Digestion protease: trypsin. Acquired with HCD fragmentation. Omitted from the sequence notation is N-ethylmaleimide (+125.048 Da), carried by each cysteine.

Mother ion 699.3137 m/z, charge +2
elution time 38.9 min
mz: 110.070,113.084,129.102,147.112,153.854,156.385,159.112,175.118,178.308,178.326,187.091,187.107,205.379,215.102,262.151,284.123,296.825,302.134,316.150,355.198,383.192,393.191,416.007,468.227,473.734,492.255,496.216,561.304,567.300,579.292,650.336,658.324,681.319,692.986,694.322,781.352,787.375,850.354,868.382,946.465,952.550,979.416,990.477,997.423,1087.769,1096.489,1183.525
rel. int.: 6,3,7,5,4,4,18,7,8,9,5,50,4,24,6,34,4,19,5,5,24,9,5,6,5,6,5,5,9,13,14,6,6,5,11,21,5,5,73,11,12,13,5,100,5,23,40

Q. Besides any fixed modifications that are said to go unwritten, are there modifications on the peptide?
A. Nope.

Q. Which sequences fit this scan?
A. DVSVESSDSVMSR (99%)

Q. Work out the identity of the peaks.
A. y1 (175.118) | y2 (262.151) | y3 (393.191) | y4 (492.255) | y5 (579.292) | y6 (694.322) | y7 (781.352) | y8 (868.382) | y9 (997.423) | y10 (1096.489) | y11 (1183.525) | b2 (215.102) | b3 (302.134) | y9-H2O (979.416) | b3-H2O (284.123) | b4-H2O (383.192) | a2 (187.107) | internal-SVE (316.150)